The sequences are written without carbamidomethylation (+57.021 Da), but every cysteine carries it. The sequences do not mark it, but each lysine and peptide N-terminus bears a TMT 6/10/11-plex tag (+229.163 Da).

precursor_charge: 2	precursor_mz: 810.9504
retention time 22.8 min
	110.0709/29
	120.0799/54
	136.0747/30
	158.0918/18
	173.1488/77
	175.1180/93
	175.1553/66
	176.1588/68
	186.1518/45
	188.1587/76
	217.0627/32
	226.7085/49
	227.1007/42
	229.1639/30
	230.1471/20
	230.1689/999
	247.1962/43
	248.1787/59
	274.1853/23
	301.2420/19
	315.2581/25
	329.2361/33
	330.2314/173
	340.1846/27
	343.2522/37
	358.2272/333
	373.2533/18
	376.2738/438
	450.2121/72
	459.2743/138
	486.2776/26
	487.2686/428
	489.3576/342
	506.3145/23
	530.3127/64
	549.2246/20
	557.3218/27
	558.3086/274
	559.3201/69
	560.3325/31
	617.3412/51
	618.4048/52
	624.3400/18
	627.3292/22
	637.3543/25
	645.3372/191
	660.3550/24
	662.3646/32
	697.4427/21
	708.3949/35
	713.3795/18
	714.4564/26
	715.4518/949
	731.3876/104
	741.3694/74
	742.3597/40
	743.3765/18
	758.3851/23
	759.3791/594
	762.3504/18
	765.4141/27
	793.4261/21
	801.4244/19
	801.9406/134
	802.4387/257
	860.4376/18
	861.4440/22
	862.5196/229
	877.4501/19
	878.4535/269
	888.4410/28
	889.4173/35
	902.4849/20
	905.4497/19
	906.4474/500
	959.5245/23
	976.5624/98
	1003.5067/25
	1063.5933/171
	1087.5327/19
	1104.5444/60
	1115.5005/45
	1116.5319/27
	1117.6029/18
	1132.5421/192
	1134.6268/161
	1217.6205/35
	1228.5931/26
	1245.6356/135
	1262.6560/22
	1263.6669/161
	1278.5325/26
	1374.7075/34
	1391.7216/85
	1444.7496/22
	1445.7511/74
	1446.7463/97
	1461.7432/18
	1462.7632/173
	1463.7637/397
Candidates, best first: {"QEASNFPELK": "high, 99%"}
PTMs: only the fixed ones; Chemical formula: C67[13C]8H119N15[15N]2O22; Precursor error: -3.8 ppm; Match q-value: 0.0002; Measured neutral mass: 1619.886 Da
Peak identities: {"120.0799": "imm F", "227.1007": "int(PE)", "230.1689": "intact tag", "330.2314": "a1+", "340.1846": "int(PEL)", "358.2272": "b1+", "376.2738": "y1+", "459.2743": "a2+", "487.2686": "b2+", "489.3576": "y2+", "530.3127": "a3+", "558.3086": "b3+", "559.3201": "b3+ 13C", "560.3325": "b3+ 13C2", "617.3412": "a4+", "618.4048": "y3+", "627.3292": "b4-H2O+", "645.3372": "b4+", "697.4427": "y4-H2O+", "715.4518": "y4+", "731.3876": "a5+", "741.3694": "b5-H2O+", "742.3597": "b5-NH3+", "759.3791": "b5+", "801.9406": "precursor-H2O++", "802.4387": "precursor-NH3++", "862.5196": "y5+", "878.4535": "a6+", "888.4410": "b6-H2O+", "889.4173": "b6-NH3+", "906.4474": "b6+", "976.5624": "y6+", "1003.5067": "b7+", "1063.5933": "y7+", "1104.5444": "a8+", "1117.6029": "y8-NH3+", "1132.5421": "b8+", "1134.6268": "y8+", "1217.6205": "a9+", "1228.5931": "b9-NH3+", "1245.6356": "b9+", "1263.6669": "y9+"}

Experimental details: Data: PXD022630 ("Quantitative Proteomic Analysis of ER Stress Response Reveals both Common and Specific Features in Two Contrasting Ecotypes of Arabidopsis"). Sampled organism(s): Arabidopsis thaliana. Sample conditions: material: whole seedlings. The digesting enzyme was trypsin. Instrument: Q Exactive, HCD.